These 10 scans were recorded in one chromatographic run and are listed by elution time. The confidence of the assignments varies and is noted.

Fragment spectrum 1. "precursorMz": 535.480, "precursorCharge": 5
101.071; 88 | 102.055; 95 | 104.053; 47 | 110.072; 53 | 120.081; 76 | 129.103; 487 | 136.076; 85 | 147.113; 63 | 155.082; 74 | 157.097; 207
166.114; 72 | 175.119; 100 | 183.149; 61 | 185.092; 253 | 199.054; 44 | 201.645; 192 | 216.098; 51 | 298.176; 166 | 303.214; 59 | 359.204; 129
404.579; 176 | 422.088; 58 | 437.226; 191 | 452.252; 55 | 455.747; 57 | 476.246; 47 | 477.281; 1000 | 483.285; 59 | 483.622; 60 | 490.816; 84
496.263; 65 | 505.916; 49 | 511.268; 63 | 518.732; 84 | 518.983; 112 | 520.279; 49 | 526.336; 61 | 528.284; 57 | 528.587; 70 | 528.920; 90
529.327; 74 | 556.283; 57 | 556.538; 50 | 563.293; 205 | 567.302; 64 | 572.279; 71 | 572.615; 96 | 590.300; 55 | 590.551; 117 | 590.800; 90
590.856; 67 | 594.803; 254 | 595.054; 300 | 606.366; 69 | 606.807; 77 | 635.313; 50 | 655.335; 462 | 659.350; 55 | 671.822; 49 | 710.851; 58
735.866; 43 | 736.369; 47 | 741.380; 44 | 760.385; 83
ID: SPLPGPSEEKTLQPSSQNTKAHPSR
Conf.: almost certain, 99%
Other contenders: none in contention
Ion assignments: 655.335: y12^2 | 185.092: b2 | 157.097: a2 | 563.293: y10^2 | 437.226: y12^3 | 298.176: b3 | 359.204: y3 | 175.119: y1 | 102.055: imm. E | 101.071: imm. Q | 760.385: y21^3 | 606.807: y11^2 | 496.263: y4 | 567.302: y5 | 511.268: y9-17^2 | 710.851: y13-17^2 | 455.747: y8^2 | 452.252: b5 | 110.072: imm. H | 741.380: y20^3

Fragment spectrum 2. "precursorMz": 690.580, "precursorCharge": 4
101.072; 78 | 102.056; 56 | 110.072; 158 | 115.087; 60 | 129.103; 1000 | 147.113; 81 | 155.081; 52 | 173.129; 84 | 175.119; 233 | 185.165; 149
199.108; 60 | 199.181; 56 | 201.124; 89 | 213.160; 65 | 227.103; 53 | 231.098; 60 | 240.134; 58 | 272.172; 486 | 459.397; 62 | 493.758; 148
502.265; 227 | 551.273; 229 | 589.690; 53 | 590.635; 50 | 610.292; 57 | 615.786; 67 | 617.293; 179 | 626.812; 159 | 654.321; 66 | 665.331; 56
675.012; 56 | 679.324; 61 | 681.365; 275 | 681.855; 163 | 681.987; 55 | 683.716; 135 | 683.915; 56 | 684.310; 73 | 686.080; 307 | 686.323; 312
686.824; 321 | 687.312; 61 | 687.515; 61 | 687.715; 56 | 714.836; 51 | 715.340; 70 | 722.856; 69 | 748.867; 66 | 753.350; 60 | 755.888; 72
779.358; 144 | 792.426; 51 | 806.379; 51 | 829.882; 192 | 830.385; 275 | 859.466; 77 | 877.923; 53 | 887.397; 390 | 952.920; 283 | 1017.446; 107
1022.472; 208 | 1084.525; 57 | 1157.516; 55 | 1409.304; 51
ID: QRLKAEEMDTEDRPEASGVDTEPR
Conf.: almost certain, 99%
Other contenders: none in contention
Ion assignments: 272.172: y2 | 887.397: y16^2 | 686.323: prec-17^4 | 686.080: prec-18^4 | 952.920: y17^2 | 830.385: y15^2 M+1 | 175.119: y1 | 551.273: b9^2 | 502.265: y4 | 1022.472: b18^2 | 829.882: y15^2 | 617.293: y5 | 493.758: b8^2 | 779.358: y14^2 | 1017.446: y18^2 | 101.072: a1 | 715.340: y13^2 M+1 | 199.108: internal-PE-28 | 231.098: internal-TE | 753.350: b20^3 | 1084.525: b9-17 | 610.292: b15^3 | 102.056: imm. E | 681.987: b18^3 | 227.103: internal-PE | 714.836: y13^2

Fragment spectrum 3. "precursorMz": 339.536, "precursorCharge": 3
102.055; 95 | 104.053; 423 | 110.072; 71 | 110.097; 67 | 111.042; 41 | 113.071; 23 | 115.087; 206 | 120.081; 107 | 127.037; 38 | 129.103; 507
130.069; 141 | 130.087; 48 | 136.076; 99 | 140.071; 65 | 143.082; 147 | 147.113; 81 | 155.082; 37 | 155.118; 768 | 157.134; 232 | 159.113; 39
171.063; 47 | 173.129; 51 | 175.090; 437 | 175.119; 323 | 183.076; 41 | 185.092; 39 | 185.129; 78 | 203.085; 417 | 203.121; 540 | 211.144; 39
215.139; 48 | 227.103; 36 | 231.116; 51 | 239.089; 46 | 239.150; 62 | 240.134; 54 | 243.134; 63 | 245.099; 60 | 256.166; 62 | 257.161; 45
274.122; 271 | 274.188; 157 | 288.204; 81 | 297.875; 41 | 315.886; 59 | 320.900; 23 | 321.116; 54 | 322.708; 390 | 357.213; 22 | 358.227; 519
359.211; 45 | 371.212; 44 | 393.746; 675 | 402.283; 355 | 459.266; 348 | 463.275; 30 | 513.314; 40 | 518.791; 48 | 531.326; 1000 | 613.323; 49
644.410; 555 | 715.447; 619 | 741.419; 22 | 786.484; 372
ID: VMAAIEKVR
Conf.: almost certain, 99%
Other contenders: none in contention
Ion assignments: 531.326: y4 | 393.746: y7^2 | 715.447: y6 | 644.410: y5 | 203.121: a2 | 358.227: y6^2 | 175.090: internal-MA-28 | 104.053: imm. M | 203.085: internal-MA | 322.708: y5^2 | 786.484: y7 | 402.283: y3 | 459.266: y8^2 | 175.119: y1 | 274.122: internal-MAA | 157.134: internal-AI-28 | 115.087: internal-AA-28 | 274.188: y2 | 143.082: internal-AA | 102.055: imm. E | 185.129: internal-AI | 243.134: internal-IE | 256.166: internal-AAI | 231.116: b2 | 215.139: internal-IE-28 | 257.161: y2-17 | 513.314: y4-18 | 357.213: internal-EKV

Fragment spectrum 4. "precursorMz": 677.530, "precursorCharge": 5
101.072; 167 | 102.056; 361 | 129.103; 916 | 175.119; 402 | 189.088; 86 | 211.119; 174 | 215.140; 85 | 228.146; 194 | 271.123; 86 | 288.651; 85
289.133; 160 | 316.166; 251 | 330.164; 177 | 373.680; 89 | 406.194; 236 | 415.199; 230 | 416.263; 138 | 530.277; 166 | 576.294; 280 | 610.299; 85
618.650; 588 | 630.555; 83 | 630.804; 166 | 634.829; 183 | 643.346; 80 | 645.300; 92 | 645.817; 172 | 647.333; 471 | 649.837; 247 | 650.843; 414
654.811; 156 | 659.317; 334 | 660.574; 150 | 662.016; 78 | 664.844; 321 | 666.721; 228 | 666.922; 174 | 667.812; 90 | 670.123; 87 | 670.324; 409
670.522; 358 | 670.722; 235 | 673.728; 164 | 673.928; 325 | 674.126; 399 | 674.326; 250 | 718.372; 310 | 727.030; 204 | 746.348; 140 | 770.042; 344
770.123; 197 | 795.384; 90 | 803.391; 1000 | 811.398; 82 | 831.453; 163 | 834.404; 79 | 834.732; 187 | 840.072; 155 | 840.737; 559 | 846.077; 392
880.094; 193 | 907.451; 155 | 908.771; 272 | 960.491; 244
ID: C[Carbamidomethyl]KQLESTQTESNKKMEENEKELAAC[Carbamidomethyl]QLR selected as M+1
Conf.: highly likely, 90%
Other contenders: none in contention
Ion assignments: 803.391: y20^3 | 647.333: y5 | 175.119: y1 | 674.126: prec-17^5 M+1 | 846.077: y21^3 | 102.056: imm. E | 659.317: b5 | 673.928: prec-17^5 | 718.372: y6 | 576.294: y4 | 908.771: y23^3 | 674.326: prec-17^5 M+2 | 960.491: y8 | 415.199: b7-18^2 | 330.164: b5^2 | 101.072: imm. Q | 530.277: b4 | 673.728: prec-18^5 | 831.453: y7 | 289.133: b2 | 746.348: b6 | 416.263: y3 | 795.384: y13^2 | 373.680: b6^2 | 271.123: b2-18 | 288.651: y4^2

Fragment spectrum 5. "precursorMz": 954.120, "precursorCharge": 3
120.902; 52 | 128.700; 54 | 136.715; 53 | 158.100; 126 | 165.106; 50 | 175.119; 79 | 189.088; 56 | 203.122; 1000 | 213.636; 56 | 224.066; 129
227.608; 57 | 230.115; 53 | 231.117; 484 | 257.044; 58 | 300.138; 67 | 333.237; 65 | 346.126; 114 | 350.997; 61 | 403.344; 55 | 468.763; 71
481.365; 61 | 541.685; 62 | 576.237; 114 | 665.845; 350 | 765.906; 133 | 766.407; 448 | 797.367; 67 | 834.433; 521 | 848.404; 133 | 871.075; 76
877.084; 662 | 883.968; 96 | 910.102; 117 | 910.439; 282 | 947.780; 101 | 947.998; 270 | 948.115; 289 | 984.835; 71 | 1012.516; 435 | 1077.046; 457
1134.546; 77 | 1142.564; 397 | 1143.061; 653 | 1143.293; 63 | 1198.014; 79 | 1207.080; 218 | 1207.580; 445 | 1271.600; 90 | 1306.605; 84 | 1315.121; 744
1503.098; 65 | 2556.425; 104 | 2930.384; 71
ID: MVSEEMEEQVHSIRGSSSANPVNSVR selected as M+1
Conf.: highly likely, 90%
Other contenders: none in contention
Ion assignments: 203.122: a2 | 1315.121: y24^2 | 877.084: y24^3 | 1143.061: y21^2 M+1 | 834.433: y16^2 | 231.117: b2 | 1077.046: y20^2 | 766.407: y15^2 M+1 | 1207.580: y22^2 M+1 | 1012.516: y19^2 | 1142.564: y21^2 | 665.845: y13^2 | 948.115: prec-17^3 | 910.439: y25^3 M+1 | 947.998: y18^2 | 1207.080: y22^2 | 765.906: y15^2 | 910.102: y25^3 | 576.237: b5 | 346.126: internal-SEE | 947.780: prec-18^3 | 883.968: y17^2 | 1271.600: y23^2 | 1306.605: y24-17^2 | 175.119: y1 | 300.138: b3-18

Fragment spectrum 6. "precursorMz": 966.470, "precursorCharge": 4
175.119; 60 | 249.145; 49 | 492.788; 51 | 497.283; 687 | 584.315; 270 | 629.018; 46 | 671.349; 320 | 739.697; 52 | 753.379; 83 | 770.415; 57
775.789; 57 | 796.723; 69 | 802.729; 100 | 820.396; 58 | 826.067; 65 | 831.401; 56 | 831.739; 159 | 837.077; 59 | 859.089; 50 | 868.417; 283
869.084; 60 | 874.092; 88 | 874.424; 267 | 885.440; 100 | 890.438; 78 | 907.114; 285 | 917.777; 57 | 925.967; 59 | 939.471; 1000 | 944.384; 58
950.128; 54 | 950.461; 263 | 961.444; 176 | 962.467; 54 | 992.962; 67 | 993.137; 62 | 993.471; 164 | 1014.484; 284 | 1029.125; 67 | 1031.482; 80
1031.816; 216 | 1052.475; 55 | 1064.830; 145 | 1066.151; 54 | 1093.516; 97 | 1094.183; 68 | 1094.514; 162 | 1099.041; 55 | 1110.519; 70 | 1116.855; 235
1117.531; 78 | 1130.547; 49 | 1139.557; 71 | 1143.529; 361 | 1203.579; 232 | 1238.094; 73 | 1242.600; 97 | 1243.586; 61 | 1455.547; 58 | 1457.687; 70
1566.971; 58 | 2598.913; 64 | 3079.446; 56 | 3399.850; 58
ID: [Carbamyl]-MEAREPGRPTPTYHLVPNTSQSQVEEDVSSPPQR
Conf.: highly likely, 90%
Other contenders: none in contention
Ion assignments: 497.283: y4 | 1143.529: y10 | 671.349: y6 | 1014.484: y9 | 868.417: y8-17 | 584.315: y5 | 874.424: b23^3 | 950.461: b25^3 | 1203.579: b21^2 | 1031.816: b27^3 | 993.471: b26^3 | 831.739: b22^3 | 1064.830: b28^3 | 885.440: y8 | 802.729: b21^3 | 1242.600: y11 | 890.438: b15^2 | 1238.094: b22-18^2 | 1139.557: b20^2 | 1457.687: y13 | 992.962: y18^2 | 175.119: y1 | 770.415: y7 | 1099.041: y20^2 | 1130.547: b20-18^2 | 249.145: y4^2

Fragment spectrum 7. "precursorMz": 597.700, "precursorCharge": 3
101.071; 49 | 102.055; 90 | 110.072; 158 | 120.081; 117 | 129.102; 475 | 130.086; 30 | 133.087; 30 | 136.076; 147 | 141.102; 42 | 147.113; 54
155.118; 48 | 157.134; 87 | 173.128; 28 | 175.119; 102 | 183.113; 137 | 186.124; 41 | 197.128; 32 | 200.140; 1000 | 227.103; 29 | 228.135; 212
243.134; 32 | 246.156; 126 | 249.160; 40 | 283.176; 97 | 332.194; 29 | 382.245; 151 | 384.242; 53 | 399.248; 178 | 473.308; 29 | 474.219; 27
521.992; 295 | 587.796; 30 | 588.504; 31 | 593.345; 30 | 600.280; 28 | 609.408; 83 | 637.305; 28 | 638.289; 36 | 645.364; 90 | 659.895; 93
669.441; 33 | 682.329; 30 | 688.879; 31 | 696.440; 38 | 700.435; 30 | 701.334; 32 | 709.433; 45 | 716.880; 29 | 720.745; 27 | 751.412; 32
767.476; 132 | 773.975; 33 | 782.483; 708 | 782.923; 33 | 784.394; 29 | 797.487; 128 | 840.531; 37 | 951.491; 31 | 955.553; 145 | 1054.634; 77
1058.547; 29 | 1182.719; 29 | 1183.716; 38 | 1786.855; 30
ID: NIPGKVKVSAPNLLNVK
Conf.: almost certain, 99%
Other contenders: none in contention
Ion assignments: 200.140: a2 | 782.483: y15^2 | 129.102: y1-18 | 521.992: y15^3 | 228.135: b2 | 399.248: y7^2 | 382.245: internal-PGKV | 955.553: y9 | 797.487: y7 | 283.176: internal-PGK | 659.895: b13^2 | 609.408: internal-PGKVKV | 1054.634: y10 | 147.113: y1 | 186.124: internal-GK | 696.440: y13-18^2 | 1183.716: y11 M+1 | 773.975: y15-17^2 | 130.086: y1-17 | 700.435: y6 | 473.308: y4 | 1182.719: y11

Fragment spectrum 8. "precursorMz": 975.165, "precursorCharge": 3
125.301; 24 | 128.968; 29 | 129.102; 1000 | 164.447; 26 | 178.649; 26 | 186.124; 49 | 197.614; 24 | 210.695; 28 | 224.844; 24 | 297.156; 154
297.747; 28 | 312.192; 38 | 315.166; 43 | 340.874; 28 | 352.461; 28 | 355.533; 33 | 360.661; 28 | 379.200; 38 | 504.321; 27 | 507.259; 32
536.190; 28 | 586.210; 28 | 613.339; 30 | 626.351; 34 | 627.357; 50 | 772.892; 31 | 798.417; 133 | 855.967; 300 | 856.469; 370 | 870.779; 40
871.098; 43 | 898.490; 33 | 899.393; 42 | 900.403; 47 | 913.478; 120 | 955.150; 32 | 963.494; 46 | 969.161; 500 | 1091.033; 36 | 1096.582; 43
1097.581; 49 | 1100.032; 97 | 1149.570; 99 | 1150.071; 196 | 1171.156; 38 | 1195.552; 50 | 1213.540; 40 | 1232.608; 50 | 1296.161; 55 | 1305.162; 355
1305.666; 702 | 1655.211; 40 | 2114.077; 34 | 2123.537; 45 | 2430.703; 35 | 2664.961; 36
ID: EGKPTIVEEDDPELFKQAVYKQTMK
Conf.: highly likely, 90%
Other contenders: none in contention
Ion assignments: 129.102: y1-18 | 1305.666: y22^2 M+1 | 969.161: prec-18^3 | 856.469: y14^2 M+1 | 1305.162: y22^2 | 855.967: y14^2 | 1150.071: y19^2 M+1 | 297.156: b3-18 | 798.417: y6 | 913.478: y15^2 | 1149.570: y19^2 | 1100.032: y18^2 | 1296.161: y22-18^2 | 1195.552: b11-18 | 1097.581: y9 M+1 | 315.166: b3 | 1096.582: y9 | 379.200: y3 | 312.192: internal-PTI | 1091.033: y18-18^2 | 626.351: b6 | 507.259: y4

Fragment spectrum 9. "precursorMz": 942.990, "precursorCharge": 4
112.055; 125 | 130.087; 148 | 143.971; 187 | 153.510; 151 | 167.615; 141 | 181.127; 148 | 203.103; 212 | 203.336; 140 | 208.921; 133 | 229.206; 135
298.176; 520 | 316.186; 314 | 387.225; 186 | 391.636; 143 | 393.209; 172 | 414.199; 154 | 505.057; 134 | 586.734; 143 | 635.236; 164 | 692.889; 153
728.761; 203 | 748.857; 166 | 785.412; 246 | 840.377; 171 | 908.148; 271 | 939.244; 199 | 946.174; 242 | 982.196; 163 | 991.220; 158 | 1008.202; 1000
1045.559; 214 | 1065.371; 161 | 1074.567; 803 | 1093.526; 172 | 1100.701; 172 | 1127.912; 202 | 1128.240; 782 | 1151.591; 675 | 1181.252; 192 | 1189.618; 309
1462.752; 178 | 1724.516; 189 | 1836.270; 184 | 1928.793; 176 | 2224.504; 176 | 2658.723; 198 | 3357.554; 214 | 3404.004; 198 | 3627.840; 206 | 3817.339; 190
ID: TTIAC[Carbamidomethyl]SLGELPNLKEEDILNKSLDAKEPPSDLTR selected as M+1
Conf.: about even, 50%
Other contenders: none of these (about even, 50%)
Ion assignments: 1074.567: y29^3 | 1128.240: y30^3 M+1 | 1151.591: y31^3 | 298.176: b3-18 | 316.186: b3 | 908.148: y24^3 | 785.412: y7 | 1045.559: y28^3 | 203.103: b2 | 1127.912: y30^3 | 387.225: b4 | 393.209: y7^2

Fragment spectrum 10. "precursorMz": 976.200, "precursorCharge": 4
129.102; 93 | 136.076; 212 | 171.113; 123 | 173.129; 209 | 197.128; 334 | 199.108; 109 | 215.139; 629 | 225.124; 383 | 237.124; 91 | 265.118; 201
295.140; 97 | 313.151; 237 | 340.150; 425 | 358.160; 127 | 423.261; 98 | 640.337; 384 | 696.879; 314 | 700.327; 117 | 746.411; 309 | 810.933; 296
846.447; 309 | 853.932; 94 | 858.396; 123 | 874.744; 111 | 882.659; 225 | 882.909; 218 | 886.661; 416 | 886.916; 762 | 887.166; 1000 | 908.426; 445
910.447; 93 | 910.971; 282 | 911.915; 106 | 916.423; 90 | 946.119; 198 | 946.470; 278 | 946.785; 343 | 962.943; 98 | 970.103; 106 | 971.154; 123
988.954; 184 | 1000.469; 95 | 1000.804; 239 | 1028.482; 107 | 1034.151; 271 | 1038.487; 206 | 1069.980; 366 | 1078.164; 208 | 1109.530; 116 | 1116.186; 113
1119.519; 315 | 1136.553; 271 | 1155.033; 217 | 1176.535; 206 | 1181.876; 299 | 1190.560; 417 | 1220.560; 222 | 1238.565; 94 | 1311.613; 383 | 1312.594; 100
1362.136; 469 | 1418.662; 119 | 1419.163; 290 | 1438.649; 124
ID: ELDPTN[Deamidated]MTYITNQAAVYFEKGDYNKC[Carbamidomethyl]RELC[Carbamidomethyl]EK
Conf.: more likely than not, 75%
Other contenders: ELDPTNMTYITNQAAVYFEKGDYNKC[Carbamidomethyl]RELC[Carbamidomethyl]EK selected as M+1 (less likely, 15%); none of these (less likely, 10%)
Ion assignments, assuming the first: 887.166: y29^4 M+1 | 886.916: y29^4 | 215.139: a2 | 1362.136: y22^2 | 908.426: y22^3 | 340.150: b3-18 | 1190.560: y19^2 | 1311.613: y21^2 | 225.124: b2-18 | 1069.980: y16^2 | 1119.519: y17^2 | 1419.163: y23^2 M+1 | 1034.151: y25^3 | 1000.804: y24^3 M+1 | 1220.560: y30^3 | 1155.033: y18^2 | 136.076: imm. Y | 946.119: y23^3 | 358.160: b3 | 1418.662: y23^2 | 700.327: y10^2 | 1116.186: y27^3 | 874.744: y21^3 | 970.103: b25^3 | 1000.469: y24^3 | 129.102: y1-18

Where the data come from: The sample comes from Homo sapiens. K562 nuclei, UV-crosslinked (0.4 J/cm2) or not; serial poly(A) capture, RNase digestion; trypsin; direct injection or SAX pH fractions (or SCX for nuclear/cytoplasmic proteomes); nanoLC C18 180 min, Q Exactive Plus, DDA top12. Sample conditions: strain: K562; material: cytoplasmic fraction; extract: total protein; method: nanoLC-MS/MS Q Exactive Plus, data-dependent. Proteins were cut into peptides with trypsin. Frag. method: HCD.